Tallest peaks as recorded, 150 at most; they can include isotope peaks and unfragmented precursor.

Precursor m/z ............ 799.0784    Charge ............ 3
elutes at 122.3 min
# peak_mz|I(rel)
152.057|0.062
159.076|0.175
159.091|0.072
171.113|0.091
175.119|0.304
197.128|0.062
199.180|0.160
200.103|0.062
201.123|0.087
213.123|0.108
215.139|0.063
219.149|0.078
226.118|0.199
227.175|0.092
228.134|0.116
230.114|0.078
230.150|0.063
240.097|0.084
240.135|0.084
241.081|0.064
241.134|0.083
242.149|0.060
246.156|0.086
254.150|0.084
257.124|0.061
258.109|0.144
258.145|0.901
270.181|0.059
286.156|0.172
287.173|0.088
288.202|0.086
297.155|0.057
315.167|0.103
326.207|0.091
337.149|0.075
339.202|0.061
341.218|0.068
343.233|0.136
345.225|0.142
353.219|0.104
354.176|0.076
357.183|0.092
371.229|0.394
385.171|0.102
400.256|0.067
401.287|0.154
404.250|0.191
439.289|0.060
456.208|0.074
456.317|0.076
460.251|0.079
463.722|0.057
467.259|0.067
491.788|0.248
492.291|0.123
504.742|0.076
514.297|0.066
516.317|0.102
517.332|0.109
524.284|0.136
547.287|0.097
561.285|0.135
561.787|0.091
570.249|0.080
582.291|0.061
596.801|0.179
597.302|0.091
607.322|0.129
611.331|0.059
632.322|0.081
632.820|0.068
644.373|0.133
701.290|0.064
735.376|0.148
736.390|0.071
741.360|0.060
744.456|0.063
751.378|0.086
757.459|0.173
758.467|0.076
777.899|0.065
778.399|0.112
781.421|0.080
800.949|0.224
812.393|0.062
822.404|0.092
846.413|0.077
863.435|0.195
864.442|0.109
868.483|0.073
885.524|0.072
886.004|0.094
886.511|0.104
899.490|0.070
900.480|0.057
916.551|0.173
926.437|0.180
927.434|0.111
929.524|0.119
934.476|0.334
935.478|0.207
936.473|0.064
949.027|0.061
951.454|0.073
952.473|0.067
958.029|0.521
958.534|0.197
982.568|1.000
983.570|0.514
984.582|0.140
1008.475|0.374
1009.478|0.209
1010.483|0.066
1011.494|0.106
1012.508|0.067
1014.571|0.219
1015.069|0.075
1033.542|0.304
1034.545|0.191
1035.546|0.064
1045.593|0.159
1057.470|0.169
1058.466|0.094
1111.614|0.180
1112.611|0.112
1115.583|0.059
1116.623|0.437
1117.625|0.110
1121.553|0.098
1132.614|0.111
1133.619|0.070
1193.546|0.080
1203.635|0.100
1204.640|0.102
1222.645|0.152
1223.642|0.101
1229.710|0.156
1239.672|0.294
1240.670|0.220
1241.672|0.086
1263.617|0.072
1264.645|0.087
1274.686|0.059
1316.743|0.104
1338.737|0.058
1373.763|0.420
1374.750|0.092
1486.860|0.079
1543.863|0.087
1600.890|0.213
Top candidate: SVIHEANAEGIAAVVAQQFDVAR, 0.90
Elemental formula: C104H167N31O34; Calculated mass: 2394.2292 Da; Mass error: -6.6 ppm; Matched intensity: 26%; Protein: fructose-bisphosphate aldolase (fda, Q5LS70); Protein positions: 141-163; Protein's organism: Ruegeria pomeroyi; Measured neutral mass: 2394.213 Da; Residues the ladder does not order: S1-N7
Ions assigned:
mz,ion
175.12,y1
246.16,y2
345.23,y3
460.25,y4
607.32,y5
735.38,y6
863.44,y7
934.48,y8
1033.54,y9
1132.61,y10
1203.64,y11
1274.69,y12
751.38,b7
822.40,b8
951.45,b9
1008.48,b10
504.74,b10++
1121.55,b11
561.29,b11++
596.80,b12++
1263.62,b13
632.32,b13++
846.41,y7-NH3
1115.58,y10-NH3
240.10,int AEG-H2O
242.15,int GIA
257.12,int ANA
258.11,int AEG
270.18,int AVV
341.22,int AAVV
561.79,b11++ iso1
597.30,b12++ iso1
632.82,b13++ iso1
864.44,y7 iso1
935.48,y8 iso1
936.47,y8 iso2
1009.48,b10 iso1
1010.48,b10 iso2
1034.55,y9 iso1
1035.55,y9 iso2
1133.62,y10 iso1
1204.64,y11 iso1

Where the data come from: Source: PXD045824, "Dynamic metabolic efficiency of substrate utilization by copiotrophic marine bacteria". The study's record names Alteromonas macleodii and Ruegeria pomeroyi DSS-3. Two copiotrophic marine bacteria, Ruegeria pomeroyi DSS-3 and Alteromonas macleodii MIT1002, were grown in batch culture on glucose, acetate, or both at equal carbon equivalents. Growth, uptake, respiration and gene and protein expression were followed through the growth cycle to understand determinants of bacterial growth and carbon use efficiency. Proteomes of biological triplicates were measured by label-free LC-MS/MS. Recorded for this sample: strain: DSS-3; material: cells; medium: glucose + acetate. Protein cleavage by trypsin. Mass spectrometer used: Orbitrap Fusion.